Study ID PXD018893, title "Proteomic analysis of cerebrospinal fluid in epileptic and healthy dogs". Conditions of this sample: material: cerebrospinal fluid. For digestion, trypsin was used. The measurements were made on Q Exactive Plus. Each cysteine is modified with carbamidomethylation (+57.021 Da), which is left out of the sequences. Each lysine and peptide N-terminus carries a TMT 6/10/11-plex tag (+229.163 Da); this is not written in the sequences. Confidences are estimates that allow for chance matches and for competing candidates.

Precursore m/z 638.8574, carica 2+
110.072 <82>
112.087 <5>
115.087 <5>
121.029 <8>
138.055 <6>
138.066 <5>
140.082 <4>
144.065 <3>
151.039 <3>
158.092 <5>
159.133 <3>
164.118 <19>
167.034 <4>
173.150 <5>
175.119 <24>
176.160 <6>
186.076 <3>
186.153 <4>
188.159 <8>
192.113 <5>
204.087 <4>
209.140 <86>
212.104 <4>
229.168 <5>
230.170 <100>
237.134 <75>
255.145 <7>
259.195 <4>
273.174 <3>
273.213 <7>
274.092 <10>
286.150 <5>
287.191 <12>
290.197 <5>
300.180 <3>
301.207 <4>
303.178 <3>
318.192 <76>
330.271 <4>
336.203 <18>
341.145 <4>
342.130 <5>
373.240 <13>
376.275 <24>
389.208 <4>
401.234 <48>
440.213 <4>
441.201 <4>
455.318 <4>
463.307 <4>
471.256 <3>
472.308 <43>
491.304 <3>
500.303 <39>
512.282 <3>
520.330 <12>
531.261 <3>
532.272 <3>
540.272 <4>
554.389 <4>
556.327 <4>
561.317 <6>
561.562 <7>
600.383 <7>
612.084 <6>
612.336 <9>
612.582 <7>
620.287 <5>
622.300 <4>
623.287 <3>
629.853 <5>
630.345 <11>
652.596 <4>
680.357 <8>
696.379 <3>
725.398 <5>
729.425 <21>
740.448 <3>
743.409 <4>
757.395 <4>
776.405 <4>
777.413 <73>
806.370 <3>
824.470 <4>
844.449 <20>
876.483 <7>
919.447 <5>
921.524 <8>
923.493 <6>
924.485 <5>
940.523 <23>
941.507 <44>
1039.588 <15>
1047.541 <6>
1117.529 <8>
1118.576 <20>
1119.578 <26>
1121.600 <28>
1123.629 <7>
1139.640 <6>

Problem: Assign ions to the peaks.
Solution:
  230.170 whole tag
  259.195 a1
  287.191 b1
  373.240 a2
  376.275 y1
  389.208 y5 2+
  401.234 b2
  463.307 y2
  472.308 a3
  500.303 b3
  520.330 y3
  629.853 p-H2O 2+
  630.345 p-NH3 2+
  680.357 y4
  777.413 y5
  876.483 y6

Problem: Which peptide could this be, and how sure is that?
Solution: GNVPCGSK (very high, 99%)

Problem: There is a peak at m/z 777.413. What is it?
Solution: The ion y5 accounts for m/z 777.413: the last 5 residues (PCGSK), charge 1+.

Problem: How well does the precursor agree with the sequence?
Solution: m/z calculated: 638.8578. Resulting error: -0.7 ppm.

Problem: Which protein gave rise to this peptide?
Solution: Kallikrein related peptidase 5 (KLK6, A0A8C0S6U4), residues 271 to 278; it is shared, with other genes numbering 1.

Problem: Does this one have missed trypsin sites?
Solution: Zero.